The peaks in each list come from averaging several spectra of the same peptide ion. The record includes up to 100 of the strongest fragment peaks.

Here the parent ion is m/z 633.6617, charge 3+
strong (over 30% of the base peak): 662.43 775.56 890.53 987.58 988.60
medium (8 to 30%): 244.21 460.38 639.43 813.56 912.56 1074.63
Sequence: PKPAAVSSSSPDISDELAK
Conf.: 90%
Modifications: none; Formula: C81H135N21O31; Explained intensity: 89%; Stretches of unproven order: P1-S9, S14-D15, E16-K19
Fragment ions: y4 460.38; y6 662.43; y7 775.56; y8 890.53; b10 912.56; y9 987.58; y9 M+1 988.60; y10 1074.63

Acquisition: The sample is from Zea mays. The experiment used HCD for fragmentation. Fragment masses are of low resolution, good to about 0.5 m/z.